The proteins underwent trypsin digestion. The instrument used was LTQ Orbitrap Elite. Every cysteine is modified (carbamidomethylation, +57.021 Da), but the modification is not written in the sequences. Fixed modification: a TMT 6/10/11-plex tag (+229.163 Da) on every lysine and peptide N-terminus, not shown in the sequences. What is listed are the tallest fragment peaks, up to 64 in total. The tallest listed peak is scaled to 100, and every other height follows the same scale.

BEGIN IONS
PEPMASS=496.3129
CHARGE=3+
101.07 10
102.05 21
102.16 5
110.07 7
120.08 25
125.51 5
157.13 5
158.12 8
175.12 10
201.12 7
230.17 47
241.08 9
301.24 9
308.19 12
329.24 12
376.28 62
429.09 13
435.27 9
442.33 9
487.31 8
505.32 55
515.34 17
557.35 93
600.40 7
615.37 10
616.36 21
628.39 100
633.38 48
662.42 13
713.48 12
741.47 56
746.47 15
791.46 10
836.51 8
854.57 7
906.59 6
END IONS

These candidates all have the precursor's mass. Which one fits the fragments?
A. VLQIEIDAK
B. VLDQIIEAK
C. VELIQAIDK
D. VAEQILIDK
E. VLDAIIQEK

It's E: VLDAIIQEK. Compare the matched b and y ions: 3 for A, 4 for B, 2 for C, 2 for D and 9 for E.

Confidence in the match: very high
Peaks accounted for:
376.28  y(1)
505.32  y(2)
633.38  y(3)
746.47  y(4)
329.24  b(1)
442.33  b(2)
557.35  b(3)
628.39  b(4)
741.47  b(5)
487.31  y(2)-H2O
615.37  y(3)-H2O
616.36  y(3)-NH3
308.19  y(3)-H2O^2
301.24  a(1)
101.07  Q immonium
102.05  E immonium
230.17  tag ion